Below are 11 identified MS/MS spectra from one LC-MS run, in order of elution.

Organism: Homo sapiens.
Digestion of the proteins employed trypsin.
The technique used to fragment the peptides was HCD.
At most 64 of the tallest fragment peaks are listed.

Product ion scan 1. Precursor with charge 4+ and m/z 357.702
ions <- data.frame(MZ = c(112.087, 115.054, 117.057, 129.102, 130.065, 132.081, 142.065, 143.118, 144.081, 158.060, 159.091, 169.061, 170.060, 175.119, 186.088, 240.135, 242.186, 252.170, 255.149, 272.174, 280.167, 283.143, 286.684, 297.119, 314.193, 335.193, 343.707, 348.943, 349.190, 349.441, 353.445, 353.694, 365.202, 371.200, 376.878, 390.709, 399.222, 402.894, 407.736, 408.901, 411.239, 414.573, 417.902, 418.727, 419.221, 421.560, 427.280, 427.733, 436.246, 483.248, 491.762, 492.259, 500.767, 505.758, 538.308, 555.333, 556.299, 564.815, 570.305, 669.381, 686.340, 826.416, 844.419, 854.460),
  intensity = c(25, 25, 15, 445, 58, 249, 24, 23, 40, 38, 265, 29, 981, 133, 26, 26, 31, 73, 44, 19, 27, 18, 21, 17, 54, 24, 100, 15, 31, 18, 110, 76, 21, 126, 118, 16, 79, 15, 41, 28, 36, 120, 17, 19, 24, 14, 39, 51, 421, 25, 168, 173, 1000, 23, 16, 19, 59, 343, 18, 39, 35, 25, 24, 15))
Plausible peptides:
1) WLKEGQNQLRR - 99%
Elemental formula: C62H102N22O17
Bond coverage: 8 of 10
Organism: Homo sapiens
Residues whose order the peaks leave open: Q8-R10
Peak identities: {"112.087": "imm R-NH3", "159.091": "imm W", "175.119": "y1", "186.088": "internal GQ", "242.186": "internal LK", "272.174": "a2", "286.684": "y4^2", "314.193": "y2-NH3", "335.193": "y5-NH3^2", "343.707": "y5^2", "353.445": "p-NH3^4", "353.694": "p-NH3^4 M+1", "376.878": "y9^3", "399.222": "y6-NH3^2", "407.736": "y6^2", "411.239": "b3-NH3", "414.573": "y10^3", "427.280": "y3-NH3", "427.733": "y7-NH3^2", "436.246": "y7^2", "491.762": "y8-H2O^2", "492.259": "y8-NH3^2", "500.767": "y8^2", "555.333": "y4-NH3", "556.299": "y9-NH3^2", "564.815": "y9^2", "669.381": "y5-NH3", "854.460": "y7-NH3"}

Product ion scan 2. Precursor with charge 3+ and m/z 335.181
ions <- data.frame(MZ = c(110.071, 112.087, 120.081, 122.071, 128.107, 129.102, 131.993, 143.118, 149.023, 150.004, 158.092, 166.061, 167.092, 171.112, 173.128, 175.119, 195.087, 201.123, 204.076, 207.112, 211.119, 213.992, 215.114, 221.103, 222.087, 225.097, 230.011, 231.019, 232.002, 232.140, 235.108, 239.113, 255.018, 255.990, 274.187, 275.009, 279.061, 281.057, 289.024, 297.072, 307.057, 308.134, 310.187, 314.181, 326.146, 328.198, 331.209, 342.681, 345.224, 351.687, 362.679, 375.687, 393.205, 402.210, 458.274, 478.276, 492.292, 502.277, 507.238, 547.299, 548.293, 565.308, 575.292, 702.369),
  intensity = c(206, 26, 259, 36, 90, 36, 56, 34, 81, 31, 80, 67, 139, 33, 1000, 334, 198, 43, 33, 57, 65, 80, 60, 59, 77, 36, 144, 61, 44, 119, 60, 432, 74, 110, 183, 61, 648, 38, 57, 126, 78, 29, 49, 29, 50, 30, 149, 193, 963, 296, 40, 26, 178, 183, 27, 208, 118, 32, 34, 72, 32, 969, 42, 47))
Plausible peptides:
1) SITHSFVGR - 99%
Elemental formula: C44H70N14O13
Bond coverage: 7 of 8
Organism: Homo sapiens
Residues whose order the peaks leave open: S1-I2
Peak identities: {"110.071": "imm H", "112.087": "imm R-NH3", "120.081": "imm F", "158.092": "y1-NH3", "173.128": "a2", "175.119": "y1", "201.123": "b2", "207.112": "internal SF-CO", "211.119": "internal TH-CO", "215.114": "y2-NH3", "221.103": "internal TH-H2O", "225.097": "internal HS", "232.140": "y2", "235.108": "internal SF", "239.113": "internal TH", "308.134": "internal THS-H2O", "314.181": "y3-NH3", "326.146": "internal THS", "331.209": "y3", "342.681": "y6-H2O^2", "351.687": "y6^2", "393.205": "y7-H2O^2", "402.210": "y7^2", "478.276": "y4", "547.299": "y5-H2O", "565.308": "y5", "702.369": "y6"}

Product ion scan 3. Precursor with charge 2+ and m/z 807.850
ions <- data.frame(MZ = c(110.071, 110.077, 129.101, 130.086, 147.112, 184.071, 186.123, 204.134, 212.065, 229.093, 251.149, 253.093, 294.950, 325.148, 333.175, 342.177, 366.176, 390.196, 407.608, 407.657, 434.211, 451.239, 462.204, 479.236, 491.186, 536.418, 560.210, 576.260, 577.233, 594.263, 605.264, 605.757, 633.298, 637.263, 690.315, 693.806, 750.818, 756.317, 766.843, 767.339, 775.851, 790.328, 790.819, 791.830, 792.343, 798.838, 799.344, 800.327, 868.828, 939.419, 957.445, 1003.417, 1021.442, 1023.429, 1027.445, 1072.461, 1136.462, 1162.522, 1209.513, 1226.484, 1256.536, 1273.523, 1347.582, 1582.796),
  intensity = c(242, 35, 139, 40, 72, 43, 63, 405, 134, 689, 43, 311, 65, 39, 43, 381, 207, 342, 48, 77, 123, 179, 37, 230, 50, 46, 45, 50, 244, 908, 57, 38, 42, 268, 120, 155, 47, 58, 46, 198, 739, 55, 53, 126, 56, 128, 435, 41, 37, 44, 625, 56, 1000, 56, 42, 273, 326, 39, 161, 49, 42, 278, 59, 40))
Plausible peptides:
1) NNLHDPM[+15.9949]SGGWGEGK - 99%
Elemental formula: C67H99N21O24S
Bond coverage: 11 of 14
Organism: Homo sapiens
Residues whose order the peaks leave open: P6-S8, G10-W11
Peak identities: {"110.071": "imm H", "129.101": "y1-H2O", "130.086": "y1-NH3", "147.112": "y1", "186.123": "y2-H2O", "204.134": "y2", "212.065": "b2-NH3", "229.093": "b2", "251.149": "internal LH", "253.093": "internal HD", "325.148": "b3-NH3", "333.175": "y3", "342.177": "b3", "366.176": "internal LHD", "390.196": "y4", "451.239": "a4", "462.204": "b4-NH3", "479.236": "b4", "577.233": "b5-NH3", "594.263": "b5", "605.264": "y12-CH4SO^2", "633.298": "y6", "637.263": "y12^2", "690.315": "y7", "693.806": "y13^2", "750.818": "y14^2", "775.851": "p-CH4SO^2", "798.838": "p-H2O^2", "799.344": "p-NH3^2", "957.445": "y10-CH4SO", "1003.417": "y10-H2O", "1021.442": "y10", "1072.461": "y11-CH4SO", "1136.462": "y11", "1273.523": "y12"}

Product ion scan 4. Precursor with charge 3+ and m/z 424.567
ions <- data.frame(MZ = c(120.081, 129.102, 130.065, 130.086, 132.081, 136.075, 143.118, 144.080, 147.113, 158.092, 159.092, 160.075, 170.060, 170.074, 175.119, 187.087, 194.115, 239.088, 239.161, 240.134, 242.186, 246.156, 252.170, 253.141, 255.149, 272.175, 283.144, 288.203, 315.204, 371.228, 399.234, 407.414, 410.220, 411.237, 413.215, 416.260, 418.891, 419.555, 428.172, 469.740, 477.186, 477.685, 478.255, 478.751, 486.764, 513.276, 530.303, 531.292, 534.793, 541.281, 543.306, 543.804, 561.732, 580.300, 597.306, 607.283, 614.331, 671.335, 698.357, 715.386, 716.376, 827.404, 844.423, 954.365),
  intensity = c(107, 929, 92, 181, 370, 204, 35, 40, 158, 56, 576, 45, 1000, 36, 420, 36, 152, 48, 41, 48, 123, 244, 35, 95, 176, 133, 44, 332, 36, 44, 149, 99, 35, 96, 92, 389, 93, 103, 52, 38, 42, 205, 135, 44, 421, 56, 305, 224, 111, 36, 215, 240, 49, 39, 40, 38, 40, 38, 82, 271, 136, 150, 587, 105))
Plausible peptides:
1) WLKEGQNQLR - 99%
Elemental formula: C56H90N18O16
Bond coverage: 9 of 9
Organism: Homo sapiens
Residues whose order the peaks leave open: none
Peak identities: {"158.092": "y1-NH3", "159.092": "imm W", "175.119": "y1", "242.186": "internal LK", "272.175": "a2", "288.203": "y2", "371.228": "internal LKE", "399.234": "y3-NH3", "411.237": "b3-NH3", "416.260": "y3", "418.891": "p-NH3^3", "478.255": "y8-NH3^2", "486.764": "y8^2", "513.276": "y4-NH3", "530.303": "y4", "534.793": "y9-NH3^2", "543.306": "y9^2", "543.804": "y9^2 M+1", "597.306": "b5-NH3", "614.331": "b5", "698.357": "y6-NH3", "715.386": "y6", "827.404": "y7-NH3", "844.423": "y7"}

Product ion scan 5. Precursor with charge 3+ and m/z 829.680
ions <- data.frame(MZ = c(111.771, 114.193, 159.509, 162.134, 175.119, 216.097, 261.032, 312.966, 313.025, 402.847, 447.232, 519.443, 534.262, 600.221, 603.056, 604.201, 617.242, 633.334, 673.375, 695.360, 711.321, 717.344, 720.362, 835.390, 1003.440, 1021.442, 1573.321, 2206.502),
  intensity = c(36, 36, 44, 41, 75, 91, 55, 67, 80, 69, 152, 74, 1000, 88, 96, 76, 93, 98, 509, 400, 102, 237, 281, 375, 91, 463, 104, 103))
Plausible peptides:
1) GTMDDISQEEGSSQGEDSVSGSQR as its M+1 isotope - 90%
Elemental formula: C94H152N30O47S
Bond coverage: 6 of 23
Organism: Homo sapiens
Residues whose order the peaks leave open: G1-E16, G21-Q23
Peak identities: {"175.119": "y1", "216.097": "internal SQ", "447.232": "y4", "534.262": "y5", "633.334": "y6", "720.362": "y7", "835.390": "y8", "1003.440": "y10-H2O"}

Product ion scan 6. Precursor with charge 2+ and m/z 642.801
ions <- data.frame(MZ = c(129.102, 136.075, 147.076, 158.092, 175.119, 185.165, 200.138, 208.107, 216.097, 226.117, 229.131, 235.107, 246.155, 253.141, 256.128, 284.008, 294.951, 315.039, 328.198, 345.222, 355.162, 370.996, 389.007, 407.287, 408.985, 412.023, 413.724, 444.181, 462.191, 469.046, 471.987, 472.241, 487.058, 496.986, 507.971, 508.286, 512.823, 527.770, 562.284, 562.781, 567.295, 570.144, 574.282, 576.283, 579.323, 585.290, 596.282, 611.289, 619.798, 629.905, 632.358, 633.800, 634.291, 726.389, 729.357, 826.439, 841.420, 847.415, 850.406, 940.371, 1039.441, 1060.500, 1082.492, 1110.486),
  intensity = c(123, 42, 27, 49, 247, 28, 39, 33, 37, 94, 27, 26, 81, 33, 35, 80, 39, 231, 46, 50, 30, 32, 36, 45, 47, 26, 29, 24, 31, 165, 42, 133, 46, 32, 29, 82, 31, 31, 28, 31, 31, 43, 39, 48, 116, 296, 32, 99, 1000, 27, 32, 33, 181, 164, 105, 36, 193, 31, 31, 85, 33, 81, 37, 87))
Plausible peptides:
1) DN[+0.9840]GRDFAYVAR - 99%
Elemental formula: C55H81N17O19
Bond coverage: 9 of 10
Organism: Homo sapiens
Residues whose order the peaks leave open: G3-R4
Peak identities: {"136.075": "imm Y", "158.092": "y1-NH3", "175.119": "y1", "229.131": "y2-NH3", "246.155": "y2", "328.198": "y3-NH3", "345.222": "y3", "444.181": "b4", "508.286": "y4", "527.770": "y9^2", "576.283": "y10-H2O^2", "579.323": "y5", "585.290": "y10^2", "633.800": "p-H2O^2", "634.291": "p-NH3^2", "726.389": "y6", "841.420": "y7", "940.371": "b8", "1039.441": "b9", "1082.492": "a10", "1110.486": "b10"}

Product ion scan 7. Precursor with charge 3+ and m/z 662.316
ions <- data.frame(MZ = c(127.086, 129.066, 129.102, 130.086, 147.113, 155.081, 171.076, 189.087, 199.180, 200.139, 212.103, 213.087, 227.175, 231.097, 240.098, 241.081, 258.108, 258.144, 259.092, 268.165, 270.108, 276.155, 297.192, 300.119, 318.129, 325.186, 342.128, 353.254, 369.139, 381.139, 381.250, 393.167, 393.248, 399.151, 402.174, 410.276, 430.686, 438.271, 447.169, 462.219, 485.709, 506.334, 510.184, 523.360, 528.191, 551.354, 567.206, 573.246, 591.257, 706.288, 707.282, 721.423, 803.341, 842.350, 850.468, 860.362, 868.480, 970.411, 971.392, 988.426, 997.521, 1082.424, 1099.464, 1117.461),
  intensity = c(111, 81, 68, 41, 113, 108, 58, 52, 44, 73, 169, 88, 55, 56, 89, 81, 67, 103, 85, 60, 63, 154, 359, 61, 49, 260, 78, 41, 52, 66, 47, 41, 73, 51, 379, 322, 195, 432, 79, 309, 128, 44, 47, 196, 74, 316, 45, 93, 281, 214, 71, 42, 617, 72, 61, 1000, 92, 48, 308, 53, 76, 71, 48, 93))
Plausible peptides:
1) GPGLIISTQ[+0.9840]EQGPDEGEEK - 99%
Elemental formula: C83H133N21O35
Bond coverage: 14 of 18
Organism: Homo sapiens
Residues whose order the peaks leave open: G1-P2, S7-Q9, G16-E17
Peak identities: {"127.086": "a2", "129.102": "y1-H2O", "130.086": "y1-NH3", "147.113": "y1", "155.081": "b2", "171.076": "internal ST-H2O", "189.087": "internal ST", "199.180": "internal LI-CO", "212.103": "b3", "213.087": "internal PD", "227.175": "internal LI", "231.097": "internal TQ[+0.9840]", "240.098": "internal EQ-H2O", "241.081": "internal Q[+0.9840]E-H2O", "258.108": "internal EQ", "258.144": "y2-H2O", "259.092": "internal Q[+0.9840]E", "268.165": "internal PGL", "270.108": "internal GPD", "276.155": "y2", "297.192": "a4", "300.119": "internal STQ[+0.9840]-H2O", "318.129": "internal STQ[+0.9840]", "325.186": "b4", "342.128": "internal PDE", "381.250": "internal PGLI", "393.167": "y7-H2O^2", "399.151": "internal GPDE", "402.174": "y7^2", "410.276": "a5", "430.686": "y8^2", "438.271": "b5", "447.169": "internal STQ[+0.9840]E", "462.219": "y4", "485.709": "y9-H2O^2", "523.360": "a6", "528.191": "internal PDEGE", "551.354": "b6", "573.246": "y5-H2O", "591.257": "y5", "706.288": "y6", "721.423": "b8-H2O", "803.341": "y7", "842.350": "y8-H2O", "850.468": "b9-H2O", "860.362": "y8", "868.480": "b9", "970.411": "y9-H2O", "971.392": "y9-NH3", "988.426": "y9", "997.521": "b10", "1117.461": "y10"}

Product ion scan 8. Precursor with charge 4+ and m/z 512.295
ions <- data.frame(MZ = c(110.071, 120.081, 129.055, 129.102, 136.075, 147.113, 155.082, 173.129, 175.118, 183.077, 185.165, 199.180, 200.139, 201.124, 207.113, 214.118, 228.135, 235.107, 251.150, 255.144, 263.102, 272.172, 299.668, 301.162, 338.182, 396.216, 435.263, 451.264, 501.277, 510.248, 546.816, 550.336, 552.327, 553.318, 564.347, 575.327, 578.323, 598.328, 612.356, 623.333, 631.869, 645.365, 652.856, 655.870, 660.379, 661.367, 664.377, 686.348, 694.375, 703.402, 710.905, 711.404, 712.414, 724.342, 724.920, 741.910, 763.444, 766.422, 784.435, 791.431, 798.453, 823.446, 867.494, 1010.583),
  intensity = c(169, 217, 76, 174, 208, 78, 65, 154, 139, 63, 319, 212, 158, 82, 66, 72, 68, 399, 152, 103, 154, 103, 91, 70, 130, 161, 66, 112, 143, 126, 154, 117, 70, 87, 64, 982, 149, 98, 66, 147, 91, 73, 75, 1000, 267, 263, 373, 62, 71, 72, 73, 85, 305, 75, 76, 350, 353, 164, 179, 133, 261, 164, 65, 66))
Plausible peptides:
1) LSLHLYGLGGLRPAPGATPR - 99%
Elemental formula: C93H152N28O24
Bond coverage: 13 of 19
Organism: Homo sapiens
Residues whose order the peaks leave open: L1-S2, G10-R12, P13-A14, G16-T18
Peak identities: {"110.071": "imm H", "136.075": "imm Y", "173.129": "a2", "175.118": "y1", "201.124": "b2", "214.118": "y4-NH3^2", "228.135": "internal GLG", "255.144": "y2-NH3", "272.172": "y2", "299.668": "y6^2", "338.182": "internal SLH", "451.264": "b4", "501.277": "y5", "546.816": "y11^2", "564.347": "b5", "575.327": "y12^2", "578.323": "y17^3", "598.328": "y6", "631.869": "y13^2", "660.379": "y14^2", "724.920": "b14^2", "741.910": "y15^2", "766.422": "y8", "784.435": "b7", "798.453": "y16^2"}

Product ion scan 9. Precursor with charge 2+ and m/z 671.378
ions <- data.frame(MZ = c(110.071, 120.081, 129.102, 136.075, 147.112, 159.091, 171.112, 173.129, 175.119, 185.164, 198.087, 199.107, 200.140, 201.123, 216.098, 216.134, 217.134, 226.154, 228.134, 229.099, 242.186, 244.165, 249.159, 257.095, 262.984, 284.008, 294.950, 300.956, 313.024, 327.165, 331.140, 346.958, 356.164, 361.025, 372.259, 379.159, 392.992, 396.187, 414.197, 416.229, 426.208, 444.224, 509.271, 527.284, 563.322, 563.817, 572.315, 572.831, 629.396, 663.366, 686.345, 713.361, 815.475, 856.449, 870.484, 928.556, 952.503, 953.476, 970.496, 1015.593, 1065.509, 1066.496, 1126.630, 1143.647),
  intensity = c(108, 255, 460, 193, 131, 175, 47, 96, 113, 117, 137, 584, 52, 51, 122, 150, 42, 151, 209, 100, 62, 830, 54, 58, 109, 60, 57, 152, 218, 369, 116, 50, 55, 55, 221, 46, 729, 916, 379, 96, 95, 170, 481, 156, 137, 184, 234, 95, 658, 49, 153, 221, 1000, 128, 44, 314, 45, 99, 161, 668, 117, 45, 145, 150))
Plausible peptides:
1) [+42.0106]-GVQSLWGSLKPK - 99%
Elemental formula: C62H100N16O17
Bond coverage: 8 of 11
Organism: Homo sapiens
Residues whose order the peaks leave open: G1-V2, G7-L9
Peak identities: {"129.102": "y1-H2O", "147.112": "y1", "159.091": "imm W", "171.112": "a2", "173.129": "internal SL-CO", "198.087": "internal QS-H2O", "199.107": "b2", "200.140": "internal VQ-CO", "201.123": "internal SL", "216.098": "internal QS", "226.154": "y2-H2O", "228.134": "internal VQ", "242.186": "internal LK", "244.165": "y2", "327.165": "b3", "331.140": "internal WGS", "372.259": "y3", "396.187": "b4-H2O", "414.197": "b4", "444.224": "internal SLWG", "509.271": "b5-H2O", "527.284": "b5", "563.322": "y10-H2O^2", "563.817": "y10-NH3^2", "629.396": "y6", "713.361": "b6", "815.475": "y7", "928.556": "y8", "953.476": "b9-NH3", "970.496": "b9", "1015.593": "y9", "1126.630": "y10-NH3", "1143.647": "y10"}

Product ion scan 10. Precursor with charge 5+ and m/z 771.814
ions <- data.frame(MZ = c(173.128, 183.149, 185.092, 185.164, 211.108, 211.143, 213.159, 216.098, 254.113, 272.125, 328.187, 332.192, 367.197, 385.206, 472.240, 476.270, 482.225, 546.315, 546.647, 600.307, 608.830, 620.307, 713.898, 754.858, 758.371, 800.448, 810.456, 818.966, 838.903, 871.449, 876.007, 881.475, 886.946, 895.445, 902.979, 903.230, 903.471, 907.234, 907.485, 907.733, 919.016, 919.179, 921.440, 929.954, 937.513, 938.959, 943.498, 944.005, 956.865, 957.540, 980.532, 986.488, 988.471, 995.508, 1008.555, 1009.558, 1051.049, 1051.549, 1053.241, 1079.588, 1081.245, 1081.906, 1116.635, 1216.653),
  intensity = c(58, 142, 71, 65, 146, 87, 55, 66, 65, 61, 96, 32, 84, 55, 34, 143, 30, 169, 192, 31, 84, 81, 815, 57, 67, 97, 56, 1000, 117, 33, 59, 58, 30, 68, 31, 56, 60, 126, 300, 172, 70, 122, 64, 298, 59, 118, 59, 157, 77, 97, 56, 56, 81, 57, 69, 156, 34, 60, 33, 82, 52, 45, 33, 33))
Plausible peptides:
1) [+43.0058]-SVPSSLSQSAINANSHGGPALSLPLPLHAAHNQLLNAK - 90%
Elemental formula: C167H272N52O53
Bond coverage: 14 of 37
Organism: Homo sapiens
Residues whose order the peaks leave open: S1-L6, S7-Q8, I11-H16, G17-L21, S22-L23, P24-L25, P26-L27, N32-L35, N36-K38
Peak identities: {"183.149": "internal LP-CO", "185.092": "internal PS", "211.143": "internal LP", "216.098": "internal SQ", "254.113": "internal PSS-H2O", "272.125": "internal PSS", "332.192": "y3", "385.206": "internal PSSL", "472.240": "internal PSSLS", "476.270": "y13^3", "546.315": "y15^3", "546.647": "y15^3 M+1", "600.307": "y11-NH3^2", "608.830": "y11^2", "713.898": "y13^2", "800.448": "y7", "810.456": "y15-NH3^2", "818.966": "y15^2", "919.016": "y17^2", "937.513": "y8", "956.865": "y28^3", "980.532": "y29^3", "1008.555": "y9", "1009.558": "y30^3", "1079.588": "y10", "1081.245": "y32^3", "1116.635": "y22^2", "1216.653": "y11"}

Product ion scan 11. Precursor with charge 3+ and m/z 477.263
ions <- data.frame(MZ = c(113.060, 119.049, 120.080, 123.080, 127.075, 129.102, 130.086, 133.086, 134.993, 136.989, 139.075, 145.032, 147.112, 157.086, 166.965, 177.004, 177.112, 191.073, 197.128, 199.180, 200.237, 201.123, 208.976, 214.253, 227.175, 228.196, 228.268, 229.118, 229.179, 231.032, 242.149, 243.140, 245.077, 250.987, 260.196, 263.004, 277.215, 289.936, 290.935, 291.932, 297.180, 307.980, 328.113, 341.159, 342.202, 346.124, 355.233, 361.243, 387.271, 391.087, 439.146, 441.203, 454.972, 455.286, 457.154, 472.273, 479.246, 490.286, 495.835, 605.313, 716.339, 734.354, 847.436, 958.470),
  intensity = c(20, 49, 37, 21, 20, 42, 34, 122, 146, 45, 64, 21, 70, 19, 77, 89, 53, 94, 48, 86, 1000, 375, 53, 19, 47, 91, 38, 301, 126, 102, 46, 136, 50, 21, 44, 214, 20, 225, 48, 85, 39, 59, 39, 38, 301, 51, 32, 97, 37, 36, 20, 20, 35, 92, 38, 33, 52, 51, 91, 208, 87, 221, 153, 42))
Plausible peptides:
1) DLLLQLEDETLK - 99%
Elemental formula: C63H108N14O23
Bond coverage: 10 of 11
Organism: Homo sapiens
Residues whose order the peaks leave open: D1-L2
Peak identities: {"129.102": "y1-H2O", "130.086": "y1-NH3", "147.112": "y1", "201.123": "a2", "229.118": "b2", "260.196": "y2", "328.113": "internal DET-H2O", "342.202": "b3", "346.124": "internal DET", "355.233": "internal LLQ", "361.243": "y3", "455.286": "b4", "472.273": "y4-H2O", "479.246": "y8-H2O^2", "490.286": "y4", "605.313": "y5", "716.339": "y6-H2O", "734.354": "y6", "847.436": "y7", "958.470": "y8-NH3"}